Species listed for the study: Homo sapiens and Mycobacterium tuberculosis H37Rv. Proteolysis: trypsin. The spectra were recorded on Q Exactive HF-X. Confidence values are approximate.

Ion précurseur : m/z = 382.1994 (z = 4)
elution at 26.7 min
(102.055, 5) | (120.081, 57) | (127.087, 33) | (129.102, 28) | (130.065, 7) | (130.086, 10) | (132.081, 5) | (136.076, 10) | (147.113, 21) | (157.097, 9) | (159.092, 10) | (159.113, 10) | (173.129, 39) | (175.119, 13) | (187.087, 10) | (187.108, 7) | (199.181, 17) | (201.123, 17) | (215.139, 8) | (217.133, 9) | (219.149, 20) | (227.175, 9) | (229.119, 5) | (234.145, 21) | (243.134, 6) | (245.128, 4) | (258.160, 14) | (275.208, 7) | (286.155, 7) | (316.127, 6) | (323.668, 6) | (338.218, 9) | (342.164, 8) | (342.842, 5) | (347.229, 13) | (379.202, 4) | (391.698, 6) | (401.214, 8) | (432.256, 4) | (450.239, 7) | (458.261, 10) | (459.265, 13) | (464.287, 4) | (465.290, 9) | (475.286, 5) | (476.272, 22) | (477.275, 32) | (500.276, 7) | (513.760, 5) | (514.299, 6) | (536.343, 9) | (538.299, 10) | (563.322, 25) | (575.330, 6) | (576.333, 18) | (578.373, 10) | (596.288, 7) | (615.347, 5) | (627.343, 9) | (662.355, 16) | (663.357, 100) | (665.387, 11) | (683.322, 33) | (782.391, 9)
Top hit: ILESGPFVSC(cys)VKK (probable)
Mods: cysteinylation on C10
Calculated monoisotopic mass: 1524.7680 Da
Backbone bonds with an ion: 7 of 12
Protein's organism: Bos taurus
Precursor neutral mass: 1524.768 Da
Peak labels:
mz,ion
147.11,y(1)+ +K
275.21,y(2)+ +K
596.29,y(4)+ +C(cys)V
683.32,y(5)+ +S
342.16,y(5)++
782.39,y(6)+ +V
391.70,y(6)++
513.76,y(8)++ +PF
342.84,y(8)+++
227.18,b(2)+ +IL
500.28,b(5)+ +ESG
129.10,y(1)-H2O+
130.09,y(1)-NH3+
199.18,a(2)+
102.06,imm E
120.08,imm F